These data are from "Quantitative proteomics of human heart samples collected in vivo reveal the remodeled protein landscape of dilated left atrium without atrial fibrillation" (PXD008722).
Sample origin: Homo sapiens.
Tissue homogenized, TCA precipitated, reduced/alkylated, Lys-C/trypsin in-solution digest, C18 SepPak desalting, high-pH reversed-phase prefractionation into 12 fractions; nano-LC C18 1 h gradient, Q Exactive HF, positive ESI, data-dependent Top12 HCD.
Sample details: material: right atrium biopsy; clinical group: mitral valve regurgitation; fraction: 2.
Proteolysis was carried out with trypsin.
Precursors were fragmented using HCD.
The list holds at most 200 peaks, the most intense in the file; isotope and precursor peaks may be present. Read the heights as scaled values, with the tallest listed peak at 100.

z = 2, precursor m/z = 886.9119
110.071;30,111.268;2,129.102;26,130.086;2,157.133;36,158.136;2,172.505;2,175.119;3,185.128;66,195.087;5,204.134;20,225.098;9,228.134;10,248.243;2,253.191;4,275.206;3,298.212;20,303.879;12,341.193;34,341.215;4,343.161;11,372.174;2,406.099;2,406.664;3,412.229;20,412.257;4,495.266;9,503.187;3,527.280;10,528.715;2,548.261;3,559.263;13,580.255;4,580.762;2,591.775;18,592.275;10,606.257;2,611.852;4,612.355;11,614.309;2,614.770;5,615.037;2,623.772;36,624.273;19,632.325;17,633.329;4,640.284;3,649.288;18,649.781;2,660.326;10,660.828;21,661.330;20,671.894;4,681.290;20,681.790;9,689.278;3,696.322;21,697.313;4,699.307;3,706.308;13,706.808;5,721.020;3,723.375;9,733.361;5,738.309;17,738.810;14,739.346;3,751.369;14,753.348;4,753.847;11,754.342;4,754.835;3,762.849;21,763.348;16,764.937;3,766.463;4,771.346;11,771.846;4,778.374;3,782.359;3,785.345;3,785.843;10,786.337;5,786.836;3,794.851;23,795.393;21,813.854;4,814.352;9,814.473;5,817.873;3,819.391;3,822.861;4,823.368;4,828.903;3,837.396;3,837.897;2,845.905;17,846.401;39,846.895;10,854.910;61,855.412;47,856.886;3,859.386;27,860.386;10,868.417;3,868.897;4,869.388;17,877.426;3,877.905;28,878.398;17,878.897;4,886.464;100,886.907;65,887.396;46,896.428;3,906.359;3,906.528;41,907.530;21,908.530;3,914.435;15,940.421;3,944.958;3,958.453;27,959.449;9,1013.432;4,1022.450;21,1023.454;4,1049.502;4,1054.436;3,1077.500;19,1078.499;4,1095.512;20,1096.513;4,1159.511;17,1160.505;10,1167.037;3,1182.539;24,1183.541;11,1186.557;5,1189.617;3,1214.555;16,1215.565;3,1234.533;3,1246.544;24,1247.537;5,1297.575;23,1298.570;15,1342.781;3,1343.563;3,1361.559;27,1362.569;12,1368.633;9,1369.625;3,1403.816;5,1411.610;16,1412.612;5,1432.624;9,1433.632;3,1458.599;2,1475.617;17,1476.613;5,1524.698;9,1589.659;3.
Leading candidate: ALLNN(+0.98)SHYYHM(+15.99)AHGK
Confidence: 99%
Modified residues: deamidation on N5 and oxidation on M11
Chemical formula: C78H113N23O23S
Precursor mass error: -0.4 ppm
Matched intensity: 69%
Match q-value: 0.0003
Observed mass: 1771.809 Da
Order taken from the database: A1-L2
Interpreted peaks: 110.071 (immonium H); 129.102 (y1-H2O); 130.086 (y1-NH3); 157.133 (a2); 158.136 (a2 isotope); 185.128 (b2); 195.087 (internal HG); 204.134 (y2); 225.098 (internal SH); 228.134 (internal LN); 298.212 (b3); 341.193 (y3); 341.215 (internal LLN); 343.161 (internal LNN(+0.98)); 412.229 (y4); 412.257 (b4); 495.266 (y5-CH4SO); 503.187 (internal N(+0.98)SHY); 527.280 (b5); 548.261 (y9-CH4SO 2+); 559.263 (y5); 580.255 (y9 2+); 580.762 (y9 2+ isotope); 591.775 (y10-CH4SO 2+); 592.275 (y10-CH4SO 2+ isotope); 614.309 (b6); 614.770 (y10-H2O 2+); 623.772 (y10 2+); 624.273 (y10 2+ isotope); 632.325 (y6-CH4SO); 633.329 (y6-CH4SO isotope); 681.290 (b11 2+); 681.790 (b11 2+ isotope); 696.322 (y6); 706.308 (y12-CH4SO 2+); 706.808 (y12-CH4SO 2+ isotope); 723.375 (a7); 733.361 (b7-H2O); 738.309 (y12 2+); 738.810 (y12 2+ isotope); 751.369 (b7); 762.849 (y13-CH4SO 2+); 763.348 (y13-CH4SO 2+ isotope); 785.345 (b13 2+); 785.843 (y13-H2O 2+); 786.337 (y13-H2O 2+ isotope); 786.836 (y13-H2O 2+ 2nd isotope); 794.851 (y13 2+); 795.393 (y7-CH4SO); 813.854 (b14 2+); 854.910 (precursor-CH4SO 2+); 855.412 (precursor-CH4SO 2+ isotope); 859.386 (y7); 860.386 (y7 isotope); 877.905 (precursor-H2O 2+); 886.907 (precursor 2+); 896.428 (b8-H2O); 914.435 (b8); 958.453 (y8-CH4SO); 959.449 (y8-CH4SO isotope); 1022.450 (y8); 1023.454 (y8 isotope); 1049.502 (a9); 1077.500 (b9); 1078.499 (b9 isotope); 1095.512 (y9-CH4SO); 1096.513 (y9-CH4SO isotope); 1159.511 (y9); 1160.505 (y9 isotope); 1182.539 (y10-CH4SO); 1183.541 (y10-CH4SO isotope); 1186.557 (a10); 1214.555 (b10); 1215.565 (b10 isotope); 1246.544 (y10); 1247.537 (y10 isotope); 1297.575 (y11-CH4SO); 1298.570 (y11-CH4SO isotope); 1361.559 (y11); 1362.569 (y11 isotope); 1368.633 (b12-CH4SO); 1369.625 (b12-CH4SO isotope); 1411.610 (y12-CH4SO); 1412.612 (y12-CH4SO isotope); 1432.624 (b12); 1433.632 (b12 isotope); 1458.599 (y12-NH3); 1475.617 (y12); 1476.613 (y12 isotope); 1524.698 (y13-CH4SO)